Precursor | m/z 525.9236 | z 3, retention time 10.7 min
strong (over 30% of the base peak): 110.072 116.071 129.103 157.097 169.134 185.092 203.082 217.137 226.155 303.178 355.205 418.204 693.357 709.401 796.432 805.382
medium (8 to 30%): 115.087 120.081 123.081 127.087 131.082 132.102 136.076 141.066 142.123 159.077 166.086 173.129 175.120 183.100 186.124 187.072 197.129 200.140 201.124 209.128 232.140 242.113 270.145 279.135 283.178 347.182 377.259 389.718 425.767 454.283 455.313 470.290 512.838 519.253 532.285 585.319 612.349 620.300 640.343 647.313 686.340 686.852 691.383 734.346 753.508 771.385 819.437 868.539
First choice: ADTRPVMANTTDAGR, probability 99%
Modifications: none; Formula: C62H106N22O24S; Backbone bonds with an ion: 10 of 14; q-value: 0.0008; Protein match: Putative Outer membrane protein, OmpA/MotB family (NITMOv2_0198, A0A0K2G6R5); Specificity: one end was not made by the enzyme; Stretches of unproven order: A1-D2, T3-V6
What each peak is: y1 (175.120); y2 (232.140); y3 (303.178); y4 (418.204); y5 (519.253); y6 (620.300); y7 (734.346); y8 (805.382); b2 (187.072); b6 (640.343); b7 (771.385); y13-H2O²⁺ (686.340); a2 (159.077); a6 (612.349)

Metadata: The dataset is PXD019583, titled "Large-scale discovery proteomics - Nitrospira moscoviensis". Sample source (organism): Nitrospira moscoviensis. Sample conditions: strain: M-1; genome: NZ_CP011801.1; material: cells; medium: NOB mineral salts medium with nitrite; setting: membrane bioreactor, steady state; extract: membrane protein fraction (DDM solubilised). The protease used was chymotrypsin. MS instrument: Q Exactive.